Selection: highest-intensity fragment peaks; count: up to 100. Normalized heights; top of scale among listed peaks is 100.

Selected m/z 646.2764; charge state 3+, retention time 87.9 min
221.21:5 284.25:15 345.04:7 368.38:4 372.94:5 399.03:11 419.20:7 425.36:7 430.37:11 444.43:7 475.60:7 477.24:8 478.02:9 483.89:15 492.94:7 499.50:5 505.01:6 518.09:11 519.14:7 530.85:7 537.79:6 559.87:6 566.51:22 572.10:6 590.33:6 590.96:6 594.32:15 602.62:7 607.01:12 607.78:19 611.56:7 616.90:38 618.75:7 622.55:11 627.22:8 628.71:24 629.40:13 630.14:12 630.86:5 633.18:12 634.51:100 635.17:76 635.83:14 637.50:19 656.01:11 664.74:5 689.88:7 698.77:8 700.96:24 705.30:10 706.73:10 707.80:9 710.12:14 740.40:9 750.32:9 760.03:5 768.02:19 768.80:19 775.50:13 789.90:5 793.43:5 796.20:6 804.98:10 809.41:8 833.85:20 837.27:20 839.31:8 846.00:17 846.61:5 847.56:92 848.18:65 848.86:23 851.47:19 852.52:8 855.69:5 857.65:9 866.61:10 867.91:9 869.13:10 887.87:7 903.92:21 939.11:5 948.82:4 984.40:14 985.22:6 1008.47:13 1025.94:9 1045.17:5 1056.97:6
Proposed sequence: QHEEPESFFTWFTDH
How sure: confident, 98%
Close rivals: -
Mods: none
Elemental formula: C90H113N21O28
Mass error: +0.5 ppm
Backbone bonds with an ion: 7 of 14
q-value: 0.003
Neutral mass: 1935.807 Da
Specificity: one end was not made by the enzyme
Order taken from the database: Q1-E6, F12-T13, D14-H15
What each peak is: y(5) 705.30 | y(7)++ 477.24 | y(9)++ 594.32 | b(6) 750.32 | b(7) 837.27 | b(7)++ 419.20 | b(8) 984.40 | b(8)++ 492.94 | b(9)++ 566.51 | b(10)++ 616.90 | b(11)++ 710.12 | b(13)++ 833.85 | b(8)-H2O++ 483.89 | b(10)-H2O++ 607.78 | b(11)-H2O++ 700.96 | b(8) isotope 985.22

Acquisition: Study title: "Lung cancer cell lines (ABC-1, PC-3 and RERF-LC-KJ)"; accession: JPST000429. Sample species: Homo sapiens. The digesting enzyme was trypsin. Which instrument and fragmentation? LTQ Orbitrap and CID. Low-resolution MS/MS; allow 0.5 m/z on fragment masses.